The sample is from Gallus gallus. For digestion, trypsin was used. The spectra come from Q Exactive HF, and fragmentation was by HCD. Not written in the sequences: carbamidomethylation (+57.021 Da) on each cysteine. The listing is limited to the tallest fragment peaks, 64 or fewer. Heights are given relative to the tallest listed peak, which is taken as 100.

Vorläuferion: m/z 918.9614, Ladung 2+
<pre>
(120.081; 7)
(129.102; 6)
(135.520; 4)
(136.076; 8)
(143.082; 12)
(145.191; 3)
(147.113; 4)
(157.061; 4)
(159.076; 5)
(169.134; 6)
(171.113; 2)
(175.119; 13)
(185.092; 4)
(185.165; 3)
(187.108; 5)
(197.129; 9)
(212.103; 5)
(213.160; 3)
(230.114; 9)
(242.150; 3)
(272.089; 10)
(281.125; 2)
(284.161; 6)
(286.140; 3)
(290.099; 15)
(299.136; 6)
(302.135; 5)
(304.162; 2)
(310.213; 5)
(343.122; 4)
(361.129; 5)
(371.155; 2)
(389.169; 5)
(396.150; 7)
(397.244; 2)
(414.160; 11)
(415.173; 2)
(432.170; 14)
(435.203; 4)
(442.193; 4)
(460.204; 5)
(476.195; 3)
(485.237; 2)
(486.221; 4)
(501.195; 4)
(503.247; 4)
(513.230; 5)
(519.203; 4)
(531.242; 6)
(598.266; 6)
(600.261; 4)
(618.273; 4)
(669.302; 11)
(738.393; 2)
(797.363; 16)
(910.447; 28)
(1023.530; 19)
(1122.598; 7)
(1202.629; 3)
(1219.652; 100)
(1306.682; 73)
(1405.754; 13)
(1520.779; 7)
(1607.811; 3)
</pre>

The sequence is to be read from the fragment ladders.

The precursor at m/z 918.9614 with charge 2+ has a neutral mass of 1835.908 Da.

y-ion ladder, read starting at the C-terminus, from H2O plus a proton (19.018):
y1 175.119: +156.101 = R
y2 304.162: +129.043 = E
y3 435.203: +131.041 = M
y4 598.266: +163.063 = Y
y5 669.302: +71.036 = A
y6 797.363: +128.061 = Q
y7 910.447: +113.084 = L/I
y8 1023.530: +113.083 = L/I
y9 1122.598: +99.068 = V
y10 1219.652: +97.054 = P
y11 1306.682: +87.030 = S
y12 1405.754: +99.072 = V
y13 1520.779: +115.025 = D
y14 1607.811: +87.032 = S
Intact peptide (MH+) less the final y ion: 229.10 = a gap, perhaps Q + T

Here is the b series, read from the N-terminus and starting from a proton (1.007):
b2 143.082: +142.075 = tentatively A + A
b3 230.114: +87.032 = S
b5 432.170: +202.056 = a gap, perhaps D + S
b6 531.242: +99.072 = V
b7 618.273: +87.031 = S

Partial sequence: <gap 142.075>SSDVSPVLLQAYMER. Mass does not tell L from I, so L stands for either.

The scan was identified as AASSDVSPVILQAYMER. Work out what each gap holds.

- AA: calculated 142.074, observed 142.075
Total: 1835.909 Da calculated, 1835.908 Da from the precursor.

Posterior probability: 0.99
Fragment assignments: [(136.076, "Y immonium"), (143.082, "b2"), (159.076, "int(AS)"), (169.134, "int(PV-28)"), (175.119, "y1"), (185.092, "int(SP)"), (185.165, "int(VI-28)"), (187.108, "int(VS)"), (197.129, "int(PV)"), (212.103, "b3-18"), (213.160, "int(VI)"), (230.114, "b3"), (242.150, "int(LQ)"), (272.089, "int(SSD-18)"), (284.161, "int(VSP)"), (290.099, "int(SSD)"), (299.136, "b4-18"), (302.135, "int(SDV)"), (304.162, "y2"), (310.213, "int(PVI)"), (389.169, "int(SSDV)"), (397.244, "int(SPVI)"), (414.160, "b5-18"), (432.170, "b5"), (435.203, "y3"), (503.247, "a6"), (513.230, "b6-18"), (531.242, "b6"), (598.266, "y4"), (600.261, "b7-18"), (618.273, "b7"), (669.302, "y5"), (797.363, "y6"), (910.447, "y7"), (1023.530, "y8"), (1122.598, "y9"), (1202.629, "y10-17"), (1219.652, "y10"), (1306.682, "y11"), (1405.754, "y12"), (1520.779, "y13"), (1607.811, "y14")]